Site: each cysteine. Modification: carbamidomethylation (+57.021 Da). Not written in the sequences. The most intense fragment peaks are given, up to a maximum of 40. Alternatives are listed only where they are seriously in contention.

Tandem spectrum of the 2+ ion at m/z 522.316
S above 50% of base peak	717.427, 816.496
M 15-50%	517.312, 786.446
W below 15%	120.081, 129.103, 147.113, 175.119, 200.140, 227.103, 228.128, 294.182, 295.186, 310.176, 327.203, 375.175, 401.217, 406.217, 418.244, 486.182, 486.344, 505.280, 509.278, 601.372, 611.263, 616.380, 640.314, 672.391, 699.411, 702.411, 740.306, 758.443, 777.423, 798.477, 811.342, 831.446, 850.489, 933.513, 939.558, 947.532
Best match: NLVTVVVGSR, probability 99%
Mods: none
Elemental formula: C45H82N14O14
Theoretical neutral mass: 1042.6135 Da
Bond coverage: 6 of 9
Measured neutral mass: 1042.617 Da
Fragment ions: {"175.119": "y(1)+", "200.140": "a(2)+", "310.176": "b(3)-NH3+", "327.203": "b(3)+", "401.217": "y(4)-NH3+", "418.244": "y(4)+", "517.312": "y(5)+", "616.380": "y(6)+", "699.411": "y(7)-H2O+", "717.427": "y(7)+", "816.496": "y(8)+"}

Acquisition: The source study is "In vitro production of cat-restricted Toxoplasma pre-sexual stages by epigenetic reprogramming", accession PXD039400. Species listed for the study: Homo sapiens and Toxoplasma gondii RH. Peptides were generated by digestion with trypsin. The experiment used Q Exactive HF as its mass spectrometer.